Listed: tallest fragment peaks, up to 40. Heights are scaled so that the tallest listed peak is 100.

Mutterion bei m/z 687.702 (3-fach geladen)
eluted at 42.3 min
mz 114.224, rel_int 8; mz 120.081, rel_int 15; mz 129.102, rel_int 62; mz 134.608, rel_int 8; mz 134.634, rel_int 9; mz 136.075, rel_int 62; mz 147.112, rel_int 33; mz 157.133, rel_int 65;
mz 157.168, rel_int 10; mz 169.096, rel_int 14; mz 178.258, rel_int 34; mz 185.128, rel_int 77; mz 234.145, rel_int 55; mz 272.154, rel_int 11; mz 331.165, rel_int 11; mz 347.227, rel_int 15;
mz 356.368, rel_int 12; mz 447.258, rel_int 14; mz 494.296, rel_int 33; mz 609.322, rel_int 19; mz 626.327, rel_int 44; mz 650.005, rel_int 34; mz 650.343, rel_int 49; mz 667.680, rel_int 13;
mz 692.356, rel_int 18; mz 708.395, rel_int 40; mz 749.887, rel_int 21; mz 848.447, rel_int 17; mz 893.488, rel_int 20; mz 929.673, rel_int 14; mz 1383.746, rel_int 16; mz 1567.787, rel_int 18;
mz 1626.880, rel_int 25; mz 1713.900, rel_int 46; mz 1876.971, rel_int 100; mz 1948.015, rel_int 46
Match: IAYSKDFETLK[Carbamidomethyl]VDFLSK
Estimated confidence: 0.80
Competing matches: IAYSKDFE[Carbamidomethyl]TLKVDFLSK 0.10; anything else 0.10
Explained peaks, assuming the first:
- 1876.97: y15+
- 185.13: b2+
- 157.13: a2+
- 129.10: y1-H2O+
- 136.08: imm Y
- 234.15: y2+
- 650.34: y16+++ M+1
- 1948.02: y16+
- 1713.90: y14+
- 626.33: y15+++
- 708.40: y6+
- 650.01: y16+++
- 494.30: y4+
- 147.11: y1+
- 1626.88: y13+
- 749.89: y12++
- 609.32: y5+
- 1567.79: b13+
- 848.45: y14-H2O++
- 1383.75: y11+
- 120.08: imm F
- 347.23: y3+
- 447.26: y7++
- 331.17: b6-NH3++

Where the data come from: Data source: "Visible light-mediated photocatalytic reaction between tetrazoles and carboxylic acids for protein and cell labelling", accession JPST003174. Sample conditions: material: glutathione S-transferase protein. Peptides were generated by digestion with trypsin. Note that fragmentation was by HCD.